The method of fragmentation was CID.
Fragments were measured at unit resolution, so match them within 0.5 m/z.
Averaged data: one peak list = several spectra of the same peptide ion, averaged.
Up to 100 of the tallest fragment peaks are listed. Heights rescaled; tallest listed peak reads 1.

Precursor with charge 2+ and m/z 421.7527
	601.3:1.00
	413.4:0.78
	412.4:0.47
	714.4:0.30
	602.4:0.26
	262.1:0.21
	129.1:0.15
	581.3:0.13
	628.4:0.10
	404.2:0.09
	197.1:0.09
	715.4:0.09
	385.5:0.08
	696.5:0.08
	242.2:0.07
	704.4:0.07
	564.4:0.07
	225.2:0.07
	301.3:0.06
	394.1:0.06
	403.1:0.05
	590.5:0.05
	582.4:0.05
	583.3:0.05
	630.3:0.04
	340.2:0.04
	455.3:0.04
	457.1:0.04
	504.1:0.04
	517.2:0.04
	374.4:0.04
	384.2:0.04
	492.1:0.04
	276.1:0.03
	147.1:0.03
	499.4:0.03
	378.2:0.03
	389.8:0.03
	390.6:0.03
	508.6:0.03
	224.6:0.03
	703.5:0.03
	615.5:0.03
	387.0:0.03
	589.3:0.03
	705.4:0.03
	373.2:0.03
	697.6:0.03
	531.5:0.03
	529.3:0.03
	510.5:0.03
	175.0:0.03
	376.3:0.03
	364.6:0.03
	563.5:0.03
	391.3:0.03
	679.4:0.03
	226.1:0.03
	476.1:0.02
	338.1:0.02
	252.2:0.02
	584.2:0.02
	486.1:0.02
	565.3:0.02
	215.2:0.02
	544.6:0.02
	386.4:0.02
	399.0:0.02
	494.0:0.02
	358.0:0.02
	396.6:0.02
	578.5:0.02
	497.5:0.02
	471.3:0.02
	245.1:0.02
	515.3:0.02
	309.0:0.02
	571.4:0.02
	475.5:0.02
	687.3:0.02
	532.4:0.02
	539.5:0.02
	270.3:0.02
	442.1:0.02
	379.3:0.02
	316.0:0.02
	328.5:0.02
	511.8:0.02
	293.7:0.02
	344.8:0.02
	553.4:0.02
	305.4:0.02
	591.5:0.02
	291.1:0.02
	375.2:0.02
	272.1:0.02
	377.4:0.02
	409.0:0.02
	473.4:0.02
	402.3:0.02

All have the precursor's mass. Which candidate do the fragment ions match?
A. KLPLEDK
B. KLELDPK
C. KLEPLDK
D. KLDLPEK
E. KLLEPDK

Answer: A
The number of matched b and y ions is 13 for A, 7 for B, 11 for C, 10 for D and 11 for E.

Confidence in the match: near certain
Assignments: 129.1 y1-H2O | 147.1 y1 | 225.2 b2-NH3 | 242.2 b2 | 245.1 y2-NH3 | 262.1 y2 | 373.2 y3-H2O | 412.4 precursor-H2O(2+) | 581.3 b5 | 582.4 b5 13C | 601.3 y5 | 602.4 y5 13C | 679.4 b6-NH3 | 696.5 b6 | 697.6 b6 13C | 714.4 y6 | 715.4 y6 13C